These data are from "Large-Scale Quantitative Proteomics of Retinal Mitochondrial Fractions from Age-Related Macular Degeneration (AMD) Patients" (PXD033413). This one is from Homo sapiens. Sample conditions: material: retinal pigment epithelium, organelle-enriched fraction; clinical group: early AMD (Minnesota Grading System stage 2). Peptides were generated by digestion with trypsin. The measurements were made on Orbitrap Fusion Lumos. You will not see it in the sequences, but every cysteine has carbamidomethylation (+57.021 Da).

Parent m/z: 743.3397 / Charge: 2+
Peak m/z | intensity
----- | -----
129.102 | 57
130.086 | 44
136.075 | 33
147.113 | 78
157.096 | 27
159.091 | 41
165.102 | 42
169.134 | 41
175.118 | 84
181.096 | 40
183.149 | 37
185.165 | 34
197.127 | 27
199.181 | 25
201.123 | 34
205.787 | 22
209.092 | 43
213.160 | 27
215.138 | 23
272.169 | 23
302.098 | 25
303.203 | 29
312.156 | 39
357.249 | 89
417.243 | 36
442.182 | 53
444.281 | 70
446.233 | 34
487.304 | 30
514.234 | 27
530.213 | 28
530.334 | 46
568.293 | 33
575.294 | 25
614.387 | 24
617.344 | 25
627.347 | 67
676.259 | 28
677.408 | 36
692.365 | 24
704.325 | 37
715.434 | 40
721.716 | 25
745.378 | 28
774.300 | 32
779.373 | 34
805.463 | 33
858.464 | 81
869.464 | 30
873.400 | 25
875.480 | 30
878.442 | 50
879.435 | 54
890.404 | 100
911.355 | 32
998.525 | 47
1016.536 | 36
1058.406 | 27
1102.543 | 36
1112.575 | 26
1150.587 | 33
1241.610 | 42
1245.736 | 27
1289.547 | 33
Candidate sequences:
1. PVDFHWEEPSSR: 0.99
PTMs: none
Monoisotopic mass: 1484.6684 Da
Error: -2.4 ppm
Intensity explained: 19%
Bond coverage: 7 of 11
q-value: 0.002
Species: Homo sapiens
Neutral mass: 1484.665 Da
Termini: one end was not made by the enzyme
Residues whose order the peaks leave open: P1-V2, P9-S11
Fragment annotation: y1 = 175.12, y4 = 446.23, y6 = 704.33, y7 = 890.40, y8++ = 514.23, y10 = 1289.55, b2 = 197.13, b3 = 312.16, a2 = 169.13, imm. W = 159.09